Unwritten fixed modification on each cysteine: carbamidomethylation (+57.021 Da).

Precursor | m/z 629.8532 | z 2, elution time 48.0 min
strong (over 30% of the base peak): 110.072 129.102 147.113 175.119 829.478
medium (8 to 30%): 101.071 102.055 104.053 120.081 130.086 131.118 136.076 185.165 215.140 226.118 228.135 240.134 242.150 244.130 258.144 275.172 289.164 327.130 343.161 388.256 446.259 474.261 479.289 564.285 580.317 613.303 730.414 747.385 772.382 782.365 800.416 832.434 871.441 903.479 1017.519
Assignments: imm(Q) 101.071, y1-H2O 129.102, y1-NH3 130.086, y1 147.113, y2-NH3 258.144, y2 275.172, int. VDQ 343.161, y3 388.256, y8++ 479.289, y10++ 580.317, y6 730.414, b7 772.382, y7 829.478, b8 871.441
First choice: VSDKVDQVLQK
Assignment confidence: 99%
PTMs: none
Elemental formula: C54H95N15O19
Intensity explained: 45%
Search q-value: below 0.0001
From protein: peptidylprolyl isomerase (DPMN_150611, A0A9D4FI06)
Position in protein: 512-522
Measured neutral mass: 1257.692 Da
Order not fixed by the main ion series: S2-D3, D6-Q7

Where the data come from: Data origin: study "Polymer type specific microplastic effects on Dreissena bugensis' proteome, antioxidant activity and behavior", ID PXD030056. The sample material stems from Dreissena rostriformis bugensis. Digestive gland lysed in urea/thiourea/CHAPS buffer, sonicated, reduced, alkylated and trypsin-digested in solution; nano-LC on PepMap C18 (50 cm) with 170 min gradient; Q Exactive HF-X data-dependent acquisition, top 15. The sample: material: digestive gland. The digesting enzyme was trypsin. Instrument for these spectra: Q Exactive HF-X.